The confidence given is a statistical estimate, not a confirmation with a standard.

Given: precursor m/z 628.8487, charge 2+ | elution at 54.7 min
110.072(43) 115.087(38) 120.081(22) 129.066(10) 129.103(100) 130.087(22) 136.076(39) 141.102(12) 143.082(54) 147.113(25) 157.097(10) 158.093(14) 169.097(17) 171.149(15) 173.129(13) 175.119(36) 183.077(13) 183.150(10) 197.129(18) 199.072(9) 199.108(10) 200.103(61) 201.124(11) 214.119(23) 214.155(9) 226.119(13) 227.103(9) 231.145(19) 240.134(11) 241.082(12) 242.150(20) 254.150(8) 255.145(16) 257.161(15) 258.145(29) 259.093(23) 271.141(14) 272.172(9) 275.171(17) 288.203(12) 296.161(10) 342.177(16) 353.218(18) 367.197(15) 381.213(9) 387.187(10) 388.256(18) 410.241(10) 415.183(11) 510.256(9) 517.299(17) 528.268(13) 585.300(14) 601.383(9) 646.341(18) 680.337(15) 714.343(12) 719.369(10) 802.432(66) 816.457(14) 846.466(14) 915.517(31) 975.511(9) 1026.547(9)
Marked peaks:
y1: 147.113
y2: 275.171
y3: 388.256
y4: 517.299
y5: 646.341
y7: 802.432
y8: 915.517
b2: 143.082
b3: 214.119
b4: 342.177
y1-H2O: 129.103
y1-NH3: 130.087
y2-H2O: 257.161
y2-NH3: 258.145
y9-NH3: 1026.547
a2: 115.087
int. AAQ: 271.141
int. GVEE: 415.183
Candidates, best first:
1) AAAQLGVEELQK (99%)
Mods: none; Formula: C54H93N15O19; Precursor error: +4.5 ppm; Intensity explained: 42%; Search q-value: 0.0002; Source protein: Golgin subfamily A member 2 (Golga2, Q921M4); Position in protein: 329-340; Order not shown by the fragments: G6-V7

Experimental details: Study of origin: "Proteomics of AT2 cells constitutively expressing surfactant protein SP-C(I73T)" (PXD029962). The material is from Mus musculus. Experimental condition: strain: C57BL/6J; material: isolated lung alveolar type 2 cells; genotype: Sftpc I73T knock-in (I73T/CreERT). Enzyme: trypsin. The mass spectrometer used was Q Exactive HF, with HCD as the fragmentation method.